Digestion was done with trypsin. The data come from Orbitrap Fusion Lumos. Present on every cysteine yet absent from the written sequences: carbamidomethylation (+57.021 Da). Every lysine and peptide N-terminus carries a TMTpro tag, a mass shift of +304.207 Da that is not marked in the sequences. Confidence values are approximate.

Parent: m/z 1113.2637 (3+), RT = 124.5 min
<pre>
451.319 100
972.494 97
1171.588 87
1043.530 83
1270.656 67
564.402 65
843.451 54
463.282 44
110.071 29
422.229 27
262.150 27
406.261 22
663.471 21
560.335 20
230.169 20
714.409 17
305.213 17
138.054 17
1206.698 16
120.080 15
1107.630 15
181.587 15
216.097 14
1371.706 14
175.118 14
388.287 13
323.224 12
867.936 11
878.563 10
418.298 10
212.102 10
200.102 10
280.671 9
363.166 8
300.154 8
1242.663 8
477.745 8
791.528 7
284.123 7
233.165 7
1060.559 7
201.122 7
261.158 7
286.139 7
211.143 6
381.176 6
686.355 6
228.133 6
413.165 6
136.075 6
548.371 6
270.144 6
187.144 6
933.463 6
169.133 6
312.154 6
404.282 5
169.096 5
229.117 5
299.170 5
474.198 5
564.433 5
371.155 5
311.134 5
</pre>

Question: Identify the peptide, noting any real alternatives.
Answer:
1. TGPPGEEAQVTSQFIADVVDNSQVIK (prob. 0.99)

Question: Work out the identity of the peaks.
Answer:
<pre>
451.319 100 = y1
972.494 97 = b7
1171.588 87 = b9
1043.530 83 = b8
1270.656 67 = b10
564.402 65 = y2
843.451 54 = b6
463.282 44 = b2
110.071 29 = none
422.229 27 = none
262.150 27 = none
406.261 22 = b1
663.471 21 = y3
560.335 20 = b3
230.169 20 = none
714.409 17 = b5
305.213 17 = whole tag
138.054 17 = none
1206.698 16 = y8
120.080 15 = imm F
1107.630 15 = y7
181.587 15 = none
216.097 14 = internal SQ
1371.706 14 = b11
175.118 14 = none
388.287 13 = none
323.224 12 = none
867.936 11 = none
878.563 10 = y5
418.298 10 = none
212.102 10 = none
200.102 10 = internal AQ
280.671 9 = none
363.166 8 = internal SQF
300.154 8 = internal IAD
1242.663 8 = a10
477.745 8 = none
791.528 7 = y4
284.123 7 = internal PGE
233.165 7 = internal FI-CO
1060.559 7 = none
201.122 7 = internal VT
261.158 7 = internal FI
286.139 7 = internal ADV
211.143 6 = none
381.176 6 = internal PPGE
686.355 6 = none
228.133 6 = internal QV
413.165 6 = internal PGEE
136.075 6 = none
548.371 6 = none
270.144 6 = none
187.144 6 = none
933.463 6 = none
169.133 6 = none
312.154 6 = none
404.282 5 = none
169.096 5 = none
229.117 5 = none
299.170 5 = internal AQV
474.198 5 = none
564.433 5 = none
371.155 5 = none
311.134 5 = none
</pre>

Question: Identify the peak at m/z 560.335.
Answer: m/z 560.335 is b3: the first 3 residues (TGP), charge 1+.

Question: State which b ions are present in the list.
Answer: b1, b2, b3, b5, b6, b7, b8, b9, b10 and b11.